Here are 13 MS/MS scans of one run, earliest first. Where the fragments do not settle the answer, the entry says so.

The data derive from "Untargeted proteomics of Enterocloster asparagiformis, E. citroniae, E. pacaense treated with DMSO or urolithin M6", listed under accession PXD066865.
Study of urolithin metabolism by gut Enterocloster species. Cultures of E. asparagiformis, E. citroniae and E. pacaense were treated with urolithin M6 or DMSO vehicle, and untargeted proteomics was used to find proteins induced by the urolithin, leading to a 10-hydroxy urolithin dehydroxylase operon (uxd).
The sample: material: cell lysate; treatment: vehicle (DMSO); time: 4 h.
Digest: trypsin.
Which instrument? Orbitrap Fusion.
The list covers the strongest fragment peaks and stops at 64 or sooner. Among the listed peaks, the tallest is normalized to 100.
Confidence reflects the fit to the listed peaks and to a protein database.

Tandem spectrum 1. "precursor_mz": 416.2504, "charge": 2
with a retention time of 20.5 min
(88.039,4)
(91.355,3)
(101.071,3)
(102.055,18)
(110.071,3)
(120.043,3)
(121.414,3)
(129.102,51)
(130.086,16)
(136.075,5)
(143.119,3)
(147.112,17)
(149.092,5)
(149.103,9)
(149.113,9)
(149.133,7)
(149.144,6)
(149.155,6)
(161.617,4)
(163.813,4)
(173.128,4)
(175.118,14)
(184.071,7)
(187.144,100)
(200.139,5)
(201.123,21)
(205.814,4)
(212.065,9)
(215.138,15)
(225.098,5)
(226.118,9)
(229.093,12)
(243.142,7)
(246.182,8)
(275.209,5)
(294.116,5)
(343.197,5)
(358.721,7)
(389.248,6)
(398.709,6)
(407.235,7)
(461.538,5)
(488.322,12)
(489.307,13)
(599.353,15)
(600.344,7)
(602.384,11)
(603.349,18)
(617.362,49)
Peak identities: 147.112: y1, 275.209: y2, 389.248: y3, 488.322: y4, 617.362: y5, 215.138: b2, 343.197: b6++, 129.102: y1-H2O, 130.086: y1-NH3, 599.353: y5-H2O, 187.144: a2, 102.055: Imm-E
Assignment: TIEVNKK
Estimated confidence: highly likely, 85%
Intensity explained: 54% | Cleavages seen: 5 of 6 | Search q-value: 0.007 | Source protein: Indolepyruvate ferredoxin oxidoreductase, beta subunit (iorB, C0D723)

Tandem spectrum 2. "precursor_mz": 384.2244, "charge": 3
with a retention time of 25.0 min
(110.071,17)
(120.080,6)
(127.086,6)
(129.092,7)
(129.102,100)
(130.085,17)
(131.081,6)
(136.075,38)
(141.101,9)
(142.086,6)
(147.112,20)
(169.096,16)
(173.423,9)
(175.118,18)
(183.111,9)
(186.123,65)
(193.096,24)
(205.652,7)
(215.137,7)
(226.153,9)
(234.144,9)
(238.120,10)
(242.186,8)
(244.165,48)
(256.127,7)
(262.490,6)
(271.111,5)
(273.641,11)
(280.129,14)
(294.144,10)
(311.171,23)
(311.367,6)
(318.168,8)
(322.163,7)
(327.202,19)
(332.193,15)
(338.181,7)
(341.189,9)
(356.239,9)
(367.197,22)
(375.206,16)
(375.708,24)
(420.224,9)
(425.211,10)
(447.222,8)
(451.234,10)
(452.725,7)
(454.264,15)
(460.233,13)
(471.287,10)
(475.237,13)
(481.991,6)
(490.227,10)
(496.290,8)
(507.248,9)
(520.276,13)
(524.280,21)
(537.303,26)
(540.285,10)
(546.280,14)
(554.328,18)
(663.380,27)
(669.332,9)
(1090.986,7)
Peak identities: no assignments
Assignment: no reliable match

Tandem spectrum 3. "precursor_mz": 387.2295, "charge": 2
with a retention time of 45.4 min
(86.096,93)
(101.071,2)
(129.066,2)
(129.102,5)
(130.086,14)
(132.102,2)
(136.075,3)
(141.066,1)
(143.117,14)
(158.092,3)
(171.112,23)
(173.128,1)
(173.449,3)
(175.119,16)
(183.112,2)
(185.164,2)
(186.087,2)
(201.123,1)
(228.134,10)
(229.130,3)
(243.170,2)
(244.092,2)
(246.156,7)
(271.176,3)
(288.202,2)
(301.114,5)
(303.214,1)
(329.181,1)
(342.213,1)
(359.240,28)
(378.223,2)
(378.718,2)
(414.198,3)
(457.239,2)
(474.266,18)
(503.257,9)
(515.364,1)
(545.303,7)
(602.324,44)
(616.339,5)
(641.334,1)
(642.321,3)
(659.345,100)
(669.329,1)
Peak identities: no assignments
Assignment: no confident match
A peptide near this m/z would explain some peaks: LGGADIAR, charge 2, m/z 386.72; its peaks: 171.112: b2, 175.119: y1, 228.134: b3, 246.156: y2, 359.240: y3, 414.198: b5, 474.266: y4, 545.303: y5, 602.324: y6, 659.345: y7

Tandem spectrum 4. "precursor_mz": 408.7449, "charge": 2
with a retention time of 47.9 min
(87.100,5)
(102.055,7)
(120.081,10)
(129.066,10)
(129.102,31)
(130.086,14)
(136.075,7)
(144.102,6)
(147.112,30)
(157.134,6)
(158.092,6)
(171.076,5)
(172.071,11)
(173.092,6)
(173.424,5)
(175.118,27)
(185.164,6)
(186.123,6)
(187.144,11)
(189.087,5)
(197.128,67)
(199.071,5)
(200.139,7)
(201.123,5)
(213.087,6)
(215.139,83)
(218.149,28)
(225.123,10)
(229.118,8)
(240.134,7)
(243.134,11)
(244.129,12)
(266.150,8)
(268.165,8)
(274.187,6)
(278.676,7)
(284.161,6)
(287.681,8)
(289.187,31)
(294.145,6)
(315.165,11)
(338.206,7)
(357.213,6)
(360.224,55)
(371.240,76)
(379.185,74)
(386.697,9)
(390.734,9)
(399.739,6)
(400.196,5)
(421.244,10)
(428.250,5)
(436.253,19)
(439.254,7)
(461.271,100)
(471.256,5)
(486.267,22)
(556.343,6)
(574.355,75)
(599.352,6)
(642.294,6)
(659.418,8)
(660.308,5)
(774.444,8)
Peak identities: 147.112: y1, 218.149: y2, 289.187: y3, 360.224: y4, 461.271: y5, 574.355: y6, 287.681: y6++, 243.134: b2, 129.102: y1-H2O, 130.086: y1-NH3, 200.139: y2-H2O, 201.123: y2-NH3, 556.343: y6-H2O, 278.676: y6-H2O++, 225.123: b2-H2O, 338.206: b3-H2O, 439.254: b4-H2O, 102.055: a1, 215.139: a2, 399.739: prec-H2O++, 173.092: internal TA, 244.129: internal TAA, 315.165: internal TAAA, 357.213: internal LTAA
Assignment: EILTAAAK
Estimated confidence: highly likely, 95%
Intensity explained: 52% | Cleavages seen: 6 of 7 | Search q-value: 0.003

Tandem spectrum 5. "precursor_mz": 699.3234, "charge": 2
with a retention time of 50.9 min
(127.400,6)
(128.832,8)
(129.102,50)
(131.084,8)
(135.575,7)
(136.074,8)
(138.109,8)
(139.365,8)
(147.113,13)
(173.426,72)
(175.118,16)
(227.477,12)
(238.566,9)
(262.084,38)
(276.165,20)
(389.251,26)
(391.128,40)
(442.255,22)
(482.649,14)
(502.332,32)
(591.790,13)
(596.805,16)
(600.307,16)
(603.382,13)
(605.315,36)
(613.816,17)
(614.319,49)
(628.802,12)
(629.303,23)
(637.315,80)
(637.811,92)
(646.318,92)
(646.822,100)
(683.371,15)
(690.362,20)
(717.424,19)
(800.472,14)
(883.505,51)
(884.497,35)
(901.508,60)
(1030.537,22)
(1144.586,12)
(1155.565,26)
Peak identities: 175.118: y1, 276.165: y2, 389.251: y3, 502.332: y4, 603.382: y5, 717.424: y6, 901.508: y8-CH4SO, 1144.586: y10-CH4SO
Assignment: [Acetyl]-M[Oxidation]NETM[Oxidation]NTILTR
Estimated confidence: highly likely, 90%
Intensity explained: 16% | Cleavages seen: 6 of 10 | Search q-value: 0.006 | Source protein: Nitroreductase (ABID13_001505, A0A3E2VHS0)

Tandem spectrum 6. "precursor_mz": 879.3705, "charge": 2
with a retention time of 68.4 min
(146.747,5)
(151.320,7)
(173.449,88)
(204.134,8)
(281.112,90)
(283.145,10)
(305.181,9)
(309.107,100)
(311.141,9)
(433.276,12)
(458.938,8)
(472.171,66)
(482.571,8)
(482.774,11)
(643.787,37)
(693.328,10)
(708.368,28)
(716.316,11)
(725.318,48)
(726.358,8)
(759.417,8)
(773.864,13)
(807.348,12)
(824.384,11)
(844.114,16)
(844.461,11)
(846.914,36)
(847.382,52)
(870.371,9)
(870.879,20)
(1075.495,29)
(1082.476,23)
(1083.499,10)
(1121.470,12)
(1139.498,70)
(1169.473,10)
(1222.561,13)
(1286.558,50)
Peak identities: no assignments
Assignment: not identified

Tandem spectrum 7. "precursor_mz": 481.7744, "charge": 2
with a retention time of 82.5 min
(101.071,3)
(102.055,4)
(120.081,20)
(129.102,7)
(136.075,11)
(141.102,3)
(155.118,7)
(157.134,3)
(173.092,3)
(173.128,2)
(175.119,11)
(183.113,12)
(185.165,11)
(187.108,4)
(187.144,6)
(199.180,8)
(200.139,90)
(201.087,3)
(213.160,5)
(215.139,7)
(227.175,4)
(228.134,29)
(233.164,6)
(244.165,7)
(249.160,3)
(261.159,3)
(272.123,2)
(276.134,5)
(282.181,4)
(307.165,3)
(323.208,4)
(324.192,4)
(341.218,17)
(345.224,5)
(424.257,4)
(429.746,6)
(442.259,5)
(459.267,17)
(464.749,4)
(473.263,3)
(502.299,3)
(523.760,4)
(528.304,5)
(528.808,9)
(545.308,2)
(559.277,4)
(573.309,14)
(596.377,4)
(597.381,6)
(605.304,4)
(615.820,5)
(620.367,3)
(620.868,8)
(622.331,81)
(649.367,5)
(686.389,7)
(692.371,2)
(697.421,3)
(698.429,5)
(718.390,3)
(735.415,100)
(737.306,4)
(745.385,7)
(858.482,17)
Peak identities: 175.119: y1, 345.224: y3, 459.267: y4, 622.331: y5, 735.415: y6, 228.134: b2, 341.218: b3, 605.304: y5-NH3, 718.390: y6-NH3, 323.208: b3-H2O, 324.192: b3-NH3, 200.139: a2, 473.263: prec-NH3++, 199.180: internal LL-CO, 227.175: internal LL, 136.075: Imm-Y
Assignment: NLLYNGLR
Estimated confidence: highly likely, 90%
Intensity explained: 59% | Cleavages seen: 5 of 7 | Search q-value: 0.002

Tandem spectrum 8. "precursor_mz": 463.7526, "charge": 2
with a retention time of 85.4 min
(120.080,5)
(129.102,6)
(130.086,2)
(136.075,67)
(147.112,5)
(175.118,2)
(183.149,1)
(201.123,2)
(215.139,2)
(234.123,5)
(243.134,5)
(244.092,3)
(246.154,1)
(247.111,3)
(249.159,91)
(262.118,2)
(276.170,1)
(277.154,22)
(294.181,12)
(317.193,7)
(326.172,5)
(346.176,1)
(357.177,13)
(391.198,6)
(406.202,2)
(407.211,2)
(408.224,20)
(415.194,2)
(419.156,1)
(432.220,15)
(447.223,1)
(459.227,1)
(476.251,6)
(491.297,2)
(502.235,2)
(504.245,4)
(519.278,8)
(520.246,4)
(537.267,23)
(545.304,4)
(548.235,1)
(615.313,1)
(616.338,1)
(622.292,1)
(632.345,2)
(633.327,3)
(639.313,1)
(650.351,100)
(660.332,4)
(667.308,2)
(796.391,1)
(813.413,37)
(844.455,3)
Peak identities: 147.112: y1, 294.181: y2, 408.224: y3, 537.267: y4, 650.351: y5, 813.413: y6, 407.211: y6++, 277.154: b2, 519.278: b4, 633.327: b5, 129.102: y1-H2O, 130.086: y1-NH3, 276.170: y2-H2O, 391.198: y3-NH3, 632.345: y5-H2O, 796.391: y6-NH3, 615.313: b5-H2O, 249.159: a2, 215.139: internal LE-CO, 234.123: internal NF-CO, 243.134: internal LE, 244.092: internal EN, 262.118: internal NF, 357.177: internal LEN, 504.245: internal LENF, 120.080: Imm-F, 136.075: Imm-Y
Assignment: LYLENFK
Estimated confidence: highly likely, 95%
Intensity explained: 86% | Cleavages seen: 6 of 6 | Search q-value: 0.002

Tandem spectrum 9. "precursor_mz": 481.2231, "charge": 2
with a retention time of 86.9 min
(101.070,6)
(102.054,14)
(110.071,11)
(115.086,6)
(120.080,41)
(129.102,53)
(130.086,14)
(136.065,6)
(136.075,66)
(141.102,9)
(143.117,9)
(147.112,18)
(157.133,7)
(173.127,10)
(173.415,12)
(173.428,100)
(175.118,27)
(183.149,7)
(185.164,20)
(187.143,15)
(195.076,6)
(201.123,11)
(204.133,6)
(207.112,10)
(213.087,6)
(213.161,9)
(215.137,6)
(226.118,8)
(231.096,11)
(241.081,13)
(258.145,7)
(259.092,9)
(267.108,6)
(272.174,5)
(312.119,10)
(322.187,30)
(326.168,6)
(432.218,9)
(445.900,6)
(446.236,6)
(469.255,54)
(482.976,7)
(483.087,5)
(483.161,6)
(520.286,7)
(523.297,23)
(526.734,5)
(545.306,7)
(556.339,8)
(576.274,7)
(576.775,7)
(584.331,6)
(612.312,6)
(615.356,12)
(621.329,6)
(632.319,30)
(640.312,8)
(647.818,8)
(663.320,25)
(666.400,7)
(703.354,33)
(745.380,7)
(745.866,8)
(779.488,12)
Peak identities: 175.118: y1, 322.187: y2, 469.255: y3, 632.319: y4, 703.354: y5, 259.092: b2, 241.081: b2-H2O, 312.119: b3-H2O, 102.054: a1, 231.096: a2, 120.080: Imm-F, 136.075: Imm-Y
Assignment: EEAYFFR
Estimated confidence: highly likely, 90%
Intensity explained: 36% | Cleavages seen: 5 of 6 | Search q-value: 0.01

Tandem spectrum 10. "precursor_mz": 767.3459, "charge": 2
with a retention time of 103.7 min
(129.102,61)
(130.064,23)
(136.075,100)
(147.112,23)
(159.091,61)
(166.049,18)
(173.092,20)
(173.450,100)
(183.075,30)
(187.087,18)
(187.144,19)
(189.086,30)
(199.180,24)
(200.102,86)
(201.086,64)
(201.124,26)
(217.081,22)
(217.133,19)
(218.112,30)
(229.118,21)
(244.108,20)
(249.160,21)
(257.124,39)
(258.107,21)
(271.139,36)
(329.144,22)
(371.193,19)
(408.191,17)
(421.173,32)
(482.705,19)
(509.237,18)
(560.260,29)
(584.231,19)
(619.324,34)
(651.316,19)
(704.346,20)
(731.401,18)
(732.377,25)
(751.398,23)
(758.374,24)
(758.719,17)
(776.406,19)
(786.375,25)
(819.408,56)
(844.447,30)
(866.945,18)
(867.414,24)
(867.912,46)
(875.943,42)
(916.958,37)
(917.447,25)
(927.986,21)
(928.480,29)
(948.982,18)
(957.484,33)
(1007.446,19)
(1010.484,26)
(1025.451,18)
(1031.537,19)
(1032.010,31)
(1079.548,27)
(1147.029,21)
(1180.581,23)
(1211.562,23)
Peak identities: 218.112: y2, 509.237: y5, 371.193: b4, 1025.451: b9, 200.102: y2-H2O, 201.086: y2-NH3, 271.139: y3-H2O, 329.144: y4-NH3, 1007.446: b9-H2O, 136.075: Imm-Y
Assignment: AAIDAYYEQYGAQA
Estimated confidence: about even, 60%

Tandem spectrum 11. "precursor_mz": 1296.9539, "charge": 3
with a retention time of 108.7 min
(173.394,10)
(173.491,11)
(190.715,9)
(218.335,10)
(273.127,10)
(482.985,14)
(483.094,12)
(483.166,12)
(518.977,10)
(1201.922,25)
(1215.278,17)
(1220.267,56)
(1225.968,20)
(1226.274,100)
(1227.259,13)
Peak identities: no assignments
Assignment: none found

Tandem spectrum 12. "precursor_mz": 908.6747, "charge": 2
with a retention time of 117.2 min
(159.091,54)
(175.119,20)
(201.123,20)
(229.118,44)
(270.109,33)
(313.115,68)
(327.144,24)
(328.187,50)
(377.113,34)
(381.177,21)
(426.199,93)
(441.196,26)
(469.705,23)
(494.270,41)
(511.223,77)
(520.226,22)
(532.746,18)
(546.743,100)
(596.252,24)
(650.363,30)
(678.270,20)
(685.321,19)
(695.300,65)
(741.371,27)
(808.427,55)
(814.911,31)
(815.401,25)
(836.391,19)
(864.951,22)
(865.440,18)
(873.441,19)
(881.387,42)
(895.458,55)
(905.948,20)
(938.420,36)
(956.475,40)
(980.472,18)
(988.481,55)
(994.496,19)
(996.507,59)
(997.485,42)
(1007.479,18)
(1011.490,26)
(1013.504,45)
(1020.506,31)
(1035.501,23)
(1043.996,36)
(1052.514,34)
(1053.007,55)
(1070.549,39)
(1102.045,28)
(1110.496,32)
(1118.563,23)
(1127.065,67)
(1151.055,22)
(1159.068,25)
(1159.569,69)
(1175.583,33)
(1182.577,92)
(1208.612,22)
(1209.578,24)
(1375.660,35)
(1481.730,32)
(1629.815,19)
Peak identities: no assignments
Assignment: no reliable match

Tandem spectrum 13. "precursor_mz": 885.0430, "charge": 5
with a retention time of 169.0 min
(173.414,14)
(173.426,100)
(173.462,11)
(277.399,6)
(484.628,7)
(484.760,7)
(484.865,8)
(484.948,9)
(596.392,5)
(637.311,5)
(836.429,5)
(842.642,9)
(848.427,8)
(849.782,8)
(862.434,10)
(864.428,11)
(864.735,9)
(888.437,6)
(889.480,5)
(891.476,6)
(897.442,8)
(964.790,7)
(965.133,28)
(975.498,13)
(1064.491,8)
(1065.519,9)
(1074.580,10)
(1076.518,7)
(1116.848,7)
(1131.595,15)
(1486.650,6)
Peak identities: no assignments
Assignment: no confident match